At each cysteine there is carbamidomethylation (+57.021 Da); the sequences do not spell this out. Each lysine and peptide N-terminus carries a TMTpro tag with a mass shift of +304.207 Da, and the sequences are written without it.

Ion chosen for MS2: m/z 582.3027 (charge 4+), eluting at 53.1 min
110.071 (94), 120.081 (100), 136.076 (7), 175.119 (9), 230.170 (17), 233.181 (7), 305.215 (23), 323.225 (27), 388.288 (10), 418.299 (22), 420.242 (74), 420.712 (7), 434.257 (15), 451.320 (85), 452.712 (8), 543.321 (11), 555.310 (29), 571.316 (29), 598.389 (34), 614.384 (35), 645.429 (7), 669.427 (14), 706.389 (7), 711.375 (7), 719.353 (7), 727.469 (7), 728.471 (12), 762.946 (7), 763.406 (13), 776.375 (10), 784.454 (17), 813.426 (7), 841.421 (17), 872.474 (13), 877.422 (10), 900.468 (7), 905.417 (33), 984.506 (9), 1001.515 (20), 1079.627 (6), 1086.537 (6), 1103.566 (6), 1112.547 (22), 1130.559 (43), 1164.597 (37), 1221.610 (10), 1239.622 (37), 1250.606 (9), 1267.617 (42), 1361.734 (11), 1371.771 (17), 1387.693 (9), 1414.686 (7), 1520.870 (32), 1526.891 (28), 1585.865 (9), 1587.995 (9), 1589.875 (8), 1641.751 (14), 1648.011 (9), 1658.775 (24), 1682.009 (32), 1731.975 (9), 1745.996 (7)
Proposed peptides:
1. LCQGHTEHFQDAFK - almost certain, 99%
Calculated mass: 2325.1821 Da
Bond coverage: 12 of 13
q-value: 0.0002
Taxon: Rattus norvegicus
Observed mass: 2325.182 Da
Residues the ladder does not order: C2-Q3
Assignments:
y(1)	451.320
y(2)	598.389
y(3)	669.427
y(4)	784.454
b(1)	418.299
b(3)	706.389
b(4)	763.406
b(5)	900.468
b(6)	1001.515
b(7)	1130.559
b(8)	1267.617
b(9)	1414.686
b(7)-H2O	1112.547
a(5)	872.474
a(8)	1239.622
imm. H	110.071
imm. F	120.081
tag ion	305.215

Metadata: Material from Rattus norvegicus was analysed. Experimental condition: material: hippocampus; time: young adult (8 weeks old at start); tmt mix: ethanol gavage and water gavage rats; fraction: 2. The protease here was trypsin. Spectra from Q Exactive HF.